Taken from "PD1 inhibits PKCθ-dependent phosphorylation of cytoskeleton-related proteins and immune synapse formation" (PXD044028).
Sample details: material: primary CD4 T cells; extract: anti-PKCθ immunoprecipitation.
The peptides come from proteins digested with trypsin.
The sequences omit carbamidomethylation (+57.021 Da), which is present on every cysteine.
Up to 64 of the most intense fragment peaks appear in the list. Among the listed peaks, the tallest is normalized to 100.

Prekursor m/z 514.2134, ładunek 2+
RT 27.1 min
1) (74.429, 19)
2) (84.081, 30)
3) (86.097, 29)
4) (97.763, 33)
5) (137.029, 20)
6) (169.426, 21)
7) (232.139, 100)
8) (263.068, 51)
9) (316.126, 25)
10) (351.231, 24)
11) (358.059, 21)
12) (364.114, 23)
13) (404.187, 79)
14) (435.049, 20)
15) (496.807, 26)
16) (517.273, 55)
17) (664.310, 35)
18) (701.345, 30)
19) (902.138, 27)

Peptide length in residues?
The peptide has 9 residues.

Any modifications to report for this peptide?
Yes. The peptide carries the following: oxidation on M1 and oxidation on M4.

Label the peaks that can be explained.
y2 +GR 232.139 | y4 +GD 404.187 | y5 +I 517.273 | y6 +M[Oxidation] 664.310 | b2 +M[Oxidation]D 263.068 | b3 +T 364.114 | immonium L/I 86.097

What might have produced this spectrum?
{"M[Oxidation]DTM[Oxidation]IGDGR": "secure"}

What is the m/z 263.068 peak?
m/z: 263.068 | Ion: b2 | Description: the first 2 residues (MD), charge 1+

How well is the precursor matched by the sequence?
By calculation the m/z is 514.2128, which means an error of +1.2 ppm.

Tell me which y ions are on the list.
y2, y4, y5 and y6.

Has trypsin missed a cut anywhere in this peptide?
Missed sites: 0.